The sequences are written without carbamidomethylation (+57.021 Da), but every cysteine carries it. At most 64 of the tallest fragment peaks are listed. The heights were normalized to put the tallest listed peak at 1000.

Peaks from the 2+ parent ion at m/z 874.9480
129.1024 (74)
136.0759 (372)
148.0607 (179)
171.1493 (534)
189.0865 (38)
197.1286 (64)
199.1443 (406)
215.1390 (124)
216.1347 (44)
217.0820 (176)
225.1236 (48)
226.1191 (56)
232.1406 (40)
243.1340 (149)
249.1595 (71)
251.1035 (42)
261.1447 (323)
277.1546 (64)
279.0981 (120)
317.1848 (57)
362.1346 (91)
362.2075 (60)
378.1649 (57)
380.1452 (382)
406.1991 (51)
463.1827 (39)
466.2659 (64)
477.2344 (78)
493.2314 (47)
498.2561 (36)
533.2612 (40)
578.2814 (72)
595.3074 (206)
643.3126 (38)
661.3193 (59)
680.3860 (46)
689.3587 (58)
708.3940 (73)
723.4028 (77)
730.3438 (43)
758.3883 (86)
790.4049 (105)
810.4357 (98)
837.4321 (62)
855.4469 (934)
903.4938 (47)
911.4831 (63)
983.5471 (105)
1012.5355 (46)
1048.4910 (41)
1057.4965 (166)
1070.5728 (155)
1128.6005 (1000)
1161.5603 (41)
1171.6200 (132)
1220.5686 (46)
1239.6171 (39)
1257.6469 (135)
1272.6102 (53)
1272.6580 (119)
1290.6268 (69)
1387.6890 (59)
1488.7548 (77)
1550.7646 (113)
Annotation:
- 148.0607: y1
- 261.1447: y2
- 758.3883: y7
- 855.4469: y8
- 983.5471: y9
- 1070.5728: y10
- 1171.6200: y11
- 1272.6580: y12
- 1387.6890: y13
- 1550.7646: y14
- 199.1443: b2
- 362.2075: b3
- 477.2344: b4
- 578.2814: b5
- 1488.7548: b14
- 243.1340: y2-H2O
- 837.4321: y8-H2O
- 661.3193: b6-H2O
- 171.1493: a2
- 189.0865: int TS
- 197.1286: int TI-H2O
- 215.1390: int TI
- 216.1347: int SK
- 217.0820: int DT
- 251.1035: int YD-CO
- 279.0981: int YD
- 317.1848: int TSK
- 362.1346: int YDT-H2O
- 378.1649: int VYD
- 380.1452: int YDT
- 466.2659: int PPGTI
- 498.2561: int PGTIE
- 595.3074: int PPGTIE
- 136.0759: imm. Y
Plausible peptides:
- VVYDTTSKPPGTIELE: 0.99
Theoretical neutral mass: 1747.8880 Da; Precursor mass error: -3.7 ppm; Cleavages seen: 10 of 15; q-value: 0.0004; From protein: GMP synthase [glutamine-hydrolyzing] (BJF96_g199, A0A2J8D3U7); Protein's organism: Verticillium dahliae; Observed mass: 1747.881 Da; Order not fixed by the main ion series: P10-E14

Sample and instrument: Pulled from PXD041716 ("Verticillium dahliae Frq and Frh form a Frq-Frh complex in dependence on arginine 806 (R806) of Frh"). This sample is of Verticillium dahliae JR2 origin. The sample: strain: JR2; material: mycelium; medium: simulated xylem medium; time: 2 days; extract: GFP pull-down eluate. The proteins were cleaved with trypsin. Note that the instrument was Q Exactive HF. Fragment peaks have been charge-reduced to 1+ wherever their charge could be determined.